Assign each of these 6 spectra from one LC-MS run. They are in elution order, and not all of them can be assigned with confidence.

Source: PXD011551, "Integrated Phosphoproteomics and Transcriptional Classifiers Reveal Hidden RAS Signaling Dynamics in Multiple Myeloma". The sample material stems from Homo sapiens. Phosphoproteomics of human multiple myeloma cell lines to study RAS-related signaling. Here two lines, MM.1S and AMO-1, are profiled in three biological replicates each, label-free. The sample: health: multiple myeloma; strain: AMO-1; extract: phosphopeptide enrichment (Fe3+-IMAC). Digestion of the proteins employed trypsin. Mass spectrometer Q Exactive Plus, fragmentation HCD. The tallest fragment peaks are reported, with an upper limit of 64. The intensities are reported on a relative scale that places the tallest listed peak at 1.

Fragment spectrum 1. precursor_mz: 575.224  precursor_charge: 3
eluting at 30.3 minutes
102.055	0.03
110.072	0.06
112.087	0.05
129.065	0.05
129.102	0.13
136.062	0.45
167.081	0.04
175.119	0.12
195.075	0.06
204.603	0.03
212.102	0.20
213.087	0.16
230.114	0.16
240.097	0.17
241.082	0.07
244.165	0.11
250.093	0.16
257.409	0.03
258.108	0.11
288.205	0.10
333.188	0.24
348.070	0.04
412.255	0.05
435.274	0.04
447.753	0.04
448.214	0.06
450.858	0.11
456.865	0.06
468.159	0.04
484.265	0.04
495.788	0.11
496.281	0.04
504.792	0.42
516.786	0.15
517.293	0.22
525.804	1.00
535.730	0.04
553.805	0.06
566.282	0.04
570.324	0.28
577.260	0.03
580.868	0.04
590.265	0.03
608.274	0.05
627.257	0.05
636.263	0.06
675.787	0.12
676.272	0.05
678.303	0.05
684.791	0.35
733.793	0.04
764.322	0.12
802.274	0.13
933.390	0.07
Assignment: QEPGGSHGS[Phospho]ETEDTGR
Chance of being right: 95%
Not ruled out: none
Calculated mass: 1722.6483 Da | Bonds covered: 6 of 15 | Observed mass: 1722.650 Da
Peaks accounted for: 102.06 (immonium E); 110.07 (immonium H); 112.09 (immonium R-NH3); 175.12 (y1); 212.10 (internal PGG); 230.11 (a2); 240.10 (b2-H2O); 241.08 (b2-NH3); 258.11 (b2); 333.19 (y3); 448.21 (y4); 535.73 (y10-H3PO4(2+)); 577.26 (y5); 636.26 (y13-H3PO4(2+)); 676.27 (b7-NH3); 678.30 (y6); 684.79 (y14-H3PO4(2+)); 933.39 (y9-H3PO4)

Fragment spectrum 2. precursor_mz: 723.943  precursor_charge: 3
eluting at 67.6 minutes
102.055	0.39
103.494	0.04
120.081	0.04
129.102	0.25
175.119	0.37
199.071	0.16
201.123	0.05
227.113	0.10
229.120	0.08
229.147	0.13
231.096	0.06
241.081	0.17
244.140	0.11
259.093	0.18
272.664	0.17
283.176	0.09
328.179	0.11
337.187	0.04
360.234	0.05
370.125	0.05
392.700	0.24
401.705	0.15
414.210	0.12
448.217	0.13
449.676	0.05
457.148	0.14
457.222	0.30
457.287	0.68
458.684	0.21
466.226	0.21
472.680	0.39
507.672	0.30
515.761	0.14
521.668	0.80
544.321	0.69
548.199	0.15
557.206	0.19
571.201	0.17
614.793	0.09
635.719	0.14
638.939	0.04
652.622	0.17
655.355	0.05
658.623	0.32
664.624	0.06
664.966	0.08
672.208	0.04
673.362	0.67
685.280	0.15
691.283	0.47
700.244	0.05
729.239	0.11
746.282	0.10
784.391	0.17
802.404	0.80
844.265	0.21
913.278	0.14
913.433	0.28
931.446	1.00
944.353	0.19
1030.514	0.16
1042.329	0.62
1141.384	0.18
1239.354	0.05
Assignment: SRS[Phospho]TC[Carbamidomethyl]GDS[Phospho]EVEEESPGKR
Chance of being right: 65%
Not ruled out: SRST[Phospho]C[Carbamidomethyl]GDS[Phospho]EVEEESPGKR (confidence 30%)
Observed mass: 2168.807 Da
Peaks accounted for for the leading candidate: 102.06 (immonium E); 175.12 (y1); 201.12 (internal EV-CO); 227.11 (b2-NH3); 229.12 (internal EV); 229.15 (y4(2+)); 231.10 (internal EE-CO); 241.08 (internal EE-H2O); 244.14 (b2); 259.09 (internal EE); 272.66 (y5(2+)); 283.18 (internal PGK); 328.18 (y6-H2O(2+)); 337.19 (y6(2+)); 360.23 (y3); 392.70 (y7-H2O(2+)); 401.71 (y7(2+)); 414.21 (b4-H3PO4); 457.15 (b8-H3PO4(2+)); 457.22 (y8-H2O(2+)); 457.29 (y4); 466.23 (y8(2+)); 515.76 (y9(2+)); 521.67 (b9-H3PO4(2+)); 544.32 (y5); 571.20 (b10-H3PO4(2+)); 614.79 (y11-H3PO4(2+)); 635.72 (b11-H3PO4(2+)); 655.36 (y6-H2O); 673.36 (y6); 691.28 (parent-H3PO4(3+)); 700.24 (b12-H3PO4(2+)); 729.24 (b6); 746.28 (b7-H3PO4); 784.39 (y7-H2O); 802.40 (y7); 844.27 (b7); 913.28 (b8-H3PO4); 913.43 (y8-H2O); 931.45 (y8); 1030.51 (y9); 1042.33 (b9-H3PO4)

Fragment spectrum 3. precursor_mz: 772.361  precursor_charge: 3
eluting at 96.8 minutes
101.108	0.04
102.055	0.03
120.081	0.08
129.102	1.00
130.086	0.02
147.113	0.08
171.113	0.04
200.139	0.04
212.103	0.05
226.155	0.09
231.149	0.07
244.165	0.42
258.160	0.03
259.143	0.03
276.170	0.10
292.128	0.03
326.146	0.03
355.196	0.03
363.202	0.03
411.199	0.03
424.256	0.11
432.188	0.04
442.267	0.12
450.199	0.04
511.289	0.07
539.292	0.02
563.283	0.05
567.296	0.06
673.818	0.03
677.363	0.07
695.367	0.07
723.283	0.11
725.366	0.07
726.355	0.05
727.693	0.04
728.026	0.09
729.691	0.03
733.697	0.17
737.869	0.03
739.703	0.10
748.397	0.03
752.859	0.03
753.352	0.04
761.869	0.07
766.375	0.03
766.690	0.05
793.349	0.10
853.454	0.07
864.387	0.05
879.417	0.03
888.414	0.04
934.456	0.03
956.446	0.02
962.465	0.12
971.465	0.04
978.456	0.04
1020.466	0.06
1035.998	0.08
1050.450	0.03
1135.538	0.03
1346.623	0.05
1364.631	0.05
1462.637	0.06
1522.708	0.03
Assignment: KFSGFSAKPNNSGEAPSS[Phospho]PTPK
Chance of being right: 95%
Not ruled out: none
Calculated mass: 2314.0631 Da | Bonds covered: 11 of 21 | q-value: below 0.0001 | Observed mass: 2314.061 Da
Peaks accounted for: 101.11 (a1); 102.06 (immonium E); 120.08 (immonium F); 129.10 (y1-H2O); 130.09 (y1-NH3); 147.11 (y1); 200.14 (internal AK); 212.10 (internal PN); 226.16 (y2-H2O); 244.17 (y2); 258.16 (b2-H2O); 259.14 (b2-NH3); 276.17 (b2); 292.13 (internal FSG); 326.15 (internal PNN); 363.20 (b3); 424.26 (y4-H2O); 442.27 (y4); 511.29 (y5-H3PO4); 567.30 (b5); 695.37 (y7-H3PO4); 725.37 (b7); 726.36 (b14(2+)); 739.70 (parent-H3PO4(3+)); 752.86 (b15-H2O(2+)); 753.35 (b15-NH3(2+)); 761.87 (b15(2+)); 766.69 (parent-NH3(3+)); 793.35 (y7); 853.45 (b8); 864.39 (y8); 888.41 (b18-H3PO4(2+)); 971.47 (y20-H3PO4(2+)); 1020.47 (y20(2+)); 1036.00 (b21-H3PO4(2+)); 1050.45 (y10); 1364.63 (y14-H3PO4); 1462.64 (y14); 1522.71 (b15)

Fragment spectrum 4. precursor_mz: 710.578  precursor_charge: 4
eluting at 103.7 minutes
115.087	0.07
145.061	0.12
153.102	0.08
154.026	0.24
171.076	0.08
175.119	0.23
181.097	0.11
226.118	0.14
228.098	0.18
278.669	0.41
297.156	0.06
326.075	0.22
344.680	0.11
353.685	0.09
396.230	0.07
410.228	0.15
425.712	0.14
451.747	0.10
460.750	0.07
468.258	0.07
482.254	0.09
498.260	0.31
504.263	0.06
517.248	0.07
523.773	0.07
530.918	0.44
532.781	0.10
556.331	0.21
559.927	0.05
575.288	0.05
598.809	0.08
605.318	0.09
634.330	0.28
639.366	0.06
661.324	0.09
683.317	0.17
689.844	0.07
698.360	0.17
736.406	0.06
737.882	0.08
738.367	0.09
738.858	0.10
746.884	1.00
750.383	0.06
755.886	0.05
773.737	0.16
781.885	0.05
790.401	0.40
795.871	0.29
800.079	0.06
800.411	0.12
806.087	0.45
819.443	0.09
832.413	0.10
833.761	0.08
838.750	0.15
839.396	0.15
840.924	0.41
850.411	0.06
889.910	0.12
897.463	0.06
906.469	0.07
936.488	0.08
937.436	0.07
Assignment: SGT[Phospho]PPRQGSITSPQANEQSVT[Phospho]PQRR
Chance of being right: 75%
Not ruled out: SGT[Phospho]PPRQGSITSPQANEQS[Phospho]VTPQRR (confidence 10%); S[Phospho]GTPPRQGSITSPQANEQSVT[Phospho]PQRR (confidence 10%)
Observed mass: 2838.283 Da
Peaks accounted for for the leading candidate: 145.06 (b2); 175.12 (y1); 226.12 (internal PQ); 228.10 (b3-H3PO4); 278.67 (y4(2+)); 297.16 (internal PQA); 326.08 (b3); 353.69 (b7-H3PO4(2+)); 425.71 (b9-H3PO4(2+)); 482.25 (b10-H3PO4(2+)); 517.25 (y8-H2O(2+)); 530.92 (y13(3+)); 532.78 (b11-H3PO4(2+)); 556.33 (y4); 559.93 (y14(3+)); 598.81 (y10-H3PO4(2+)); 634.33 (y11-H3PO4(2+)); 639.37 (y5-H3PO4); 683.32 (y11(2+)); 698.36 (y12-H3PO4(2+)); 746.88 (y13-H3PO4(2+)); 790.40 (y14-H3PO4(2+)); 795.87 (y13(2+)); 838.75 (y22(3+)); 839.40 (y14(2+)); 840.92 (y15-H3PO4(2+)); 850.41 (b9-H3PO4); 889.91 (y15(2+)); 897.46 (y16-H3PO4(2+))

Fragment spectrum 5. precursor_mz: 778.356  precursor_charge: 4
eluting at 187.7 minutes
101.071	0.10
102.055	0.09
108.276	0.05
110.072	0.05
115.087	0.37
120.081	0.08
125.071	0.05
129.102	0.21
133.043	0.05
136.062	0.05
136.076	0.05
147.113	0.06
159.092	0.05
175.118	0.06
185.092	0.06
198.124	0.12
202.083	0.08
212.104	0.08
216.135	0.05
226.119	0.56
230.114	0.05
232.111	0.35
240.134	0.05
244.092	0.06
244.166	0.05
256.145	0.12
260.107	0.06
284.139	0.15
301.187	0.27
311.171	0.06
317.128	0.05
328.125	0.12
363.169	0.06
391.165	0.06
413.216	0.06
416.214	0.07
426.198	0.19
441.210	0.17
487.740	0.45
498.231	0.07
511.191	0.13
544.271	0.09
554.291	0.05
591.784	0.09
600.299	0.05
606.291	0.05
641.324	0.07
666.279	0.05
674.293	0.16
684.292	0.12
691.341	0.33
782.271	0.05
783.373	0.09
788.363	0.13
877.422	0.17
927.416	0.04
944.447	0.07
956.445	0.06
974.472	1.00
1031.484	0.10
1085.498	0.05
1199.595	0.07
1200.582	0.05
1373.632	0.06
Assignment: SNS[Phospho]GLGGEVSGVM[Oxidation]SKPNVDPQPWFQDGPK
Chance of being right: 75%
Not ruled out: S[Phospho]NSGLGGEVSGVM[Oxidation]SKPNVDPQPWFQDGPK (confidence 25%)
Observed mass: 3109.395 Da
Peaks accounted for for the leading candidate: 101.07 (immonium Q); 102.06 (immonium E); 120.08 (immonium F); 129.10 (y1-H2O); 147.11 (y1); 159.09 (immonium W); 198.12 (internal PQ-CO); 202.08 (b2); 212.10 (internal PN); 216.14 (internal SK); 226.12 (internal PQ); 244.09 (internal QD); 244.17 (y2); 256.15 (internal PW-CO); 284.14 (internal PW); 301.19 (y3); 311.17 (internal PNV); 328.13 (b4-H3PO4); 363.17 (internal M[Oxidation]SK); 391.17 (internal SGVM[Oxidation]); 416.21 (y4); 426.20 (internal PNVD); 441.21 (b5-H3PO4); 487.74 (y8(2+)); 498.23 (b6-H3PO4); 544.27 (y5); 591.78 (y10-NH3(2+)); 600.30 (y10(2+)); 674.29 (internal PWFQD); 684.29 (b8-H3PO4); 691.34 (y6); 782.27 (b8); 877.42 (y7); 927.42 (b11-H3PO4); 974.47 (y8); 1085.50 (y9-NH3); 1199.60 (y10)

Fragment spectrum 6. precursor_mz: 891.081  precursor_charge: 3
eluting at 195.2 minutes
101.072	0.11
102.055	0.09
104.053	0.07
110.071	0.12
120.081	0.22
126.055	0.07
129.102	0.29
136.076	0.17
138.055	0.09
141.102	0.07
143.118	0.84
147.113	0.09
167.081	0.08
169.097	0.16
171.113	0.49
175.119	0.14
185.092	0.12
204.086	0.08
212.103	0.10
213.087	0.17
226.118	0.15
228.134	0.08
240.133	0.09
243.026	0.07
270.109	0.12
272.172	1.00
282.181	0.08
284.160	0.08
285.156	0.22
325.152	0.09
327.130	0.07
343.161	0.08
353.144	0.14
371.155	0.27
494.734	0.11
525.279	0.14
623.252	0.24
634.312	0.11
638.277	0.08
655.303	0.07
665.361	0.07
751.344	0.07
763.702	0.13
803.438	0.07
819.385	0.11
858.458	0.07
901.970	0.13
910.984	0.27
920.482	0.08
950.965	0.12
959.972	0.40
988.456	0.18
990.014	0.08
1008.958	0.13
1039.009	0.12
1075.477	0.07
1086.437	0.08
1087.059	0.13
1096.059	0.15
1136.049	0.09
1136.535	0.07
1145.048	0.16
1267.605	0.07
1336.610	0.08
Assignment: GLNPDGTPALSTLGGFSPAS[Phospho]KPSS[Phospho]PR
Chance of being right: 80%
Not ruled out: GLNPDGTPALSTLGGFSPAS[Phospho]KPS[Phospho]SPR (confidence 10%)
Observed mass: 2670.221 Da
Peaks accounted for for the leading candidate: 120.08 (immonium F); 141.10 (internal PA-CO); 143.12 (a2); 167.08 (internal SP-H2O); 169.10 (internal PA); 171.11 (b2); 175.12 (y1); 185.09 (internal SP); 212.10 (internal NP); 213.09 (internal PD); 228.13 (internal LN); 270.11 (internal PDG); 272.17 (y2); 282.18 (internal PAL); 285.16 (b3); 327.13 (internal NPD); 371.16 (internal PDGT); 494.73 (y9-H3PO4(2+)); 525.28 (y5-H3PO4); 623.25 (y5); 638.28 (b7-NH3); 655.30 (b7); 751.34 (y6); 819.39 (y16-H3PO4(2+)); 959.97 (y19-H3PO4(2+)); 988.46 (y9-H3PO4); 1008.96 (y19(2+)); 1039.01 (y21-H3PO4(2+)); 1086.44 (y9); 1145.05 (y23-H3PO4(2+)); 1336.61 (y13-H3PO4)